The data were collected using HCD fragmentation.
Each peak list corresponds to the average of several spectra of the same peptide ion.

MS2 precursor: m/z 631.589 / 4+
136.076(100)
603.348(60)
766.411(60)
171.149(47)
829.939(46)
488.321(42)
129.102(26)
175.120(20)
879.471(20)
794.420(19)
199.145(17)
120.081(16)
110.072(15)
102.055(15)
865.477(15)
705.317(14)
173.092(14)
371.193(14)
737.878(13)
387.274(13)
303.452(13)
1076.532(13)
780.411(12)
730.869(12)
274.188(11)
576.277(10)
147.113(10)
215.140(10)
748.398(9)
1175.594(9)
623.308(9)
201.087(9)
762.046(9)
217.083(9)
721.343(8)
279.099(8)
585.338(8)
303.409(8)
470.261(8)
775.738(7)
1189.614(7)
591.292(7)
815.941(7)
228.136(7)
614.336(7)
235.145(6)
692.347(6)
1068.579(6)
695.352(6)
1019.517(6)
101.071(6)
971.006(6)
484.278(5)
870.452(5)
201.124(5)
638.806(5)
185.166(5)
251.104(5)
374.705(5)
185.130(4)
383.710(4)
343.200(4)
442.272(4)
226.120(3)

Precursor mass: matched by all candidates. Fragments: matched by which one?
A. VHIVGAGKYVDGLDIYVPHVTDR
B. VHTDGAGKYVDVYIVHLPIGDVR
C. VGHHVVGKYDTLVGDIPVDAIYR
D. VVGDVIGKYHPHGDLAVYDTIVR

The answer is D. Match counts for b and y ions: 2 for A, 7 for B, 1 for C and 18 for D.

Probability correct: 99%
Assigned peaks: 136.08 immonium Y, 603.35 y5, 766.41 y6, 171.15 a2, 829.94 b16++, 488.32 y4, 175.12 y1, 879.47 b17++, 794.42 b15++, 199.15 b2, 110.07 immonium H, 865.48 y7, 371.19 b4, 737.88 b14++, 387.27 y3, 274.19 y2, 215.14 int TI, 748.40 y6-H2O, 217.08 int DT, 279.10 int YD, 585.34 y5-H2O, 470.26 b5, 775.74 y21+++, 591.29 int PHGDLA, 1068.58 b10, 971.01 y17++, 251.10 int YD-CO, 374.71 y6-H2O++, 185.13 int LA, 383.71 y6++, 343.20 a4, 442.27 a5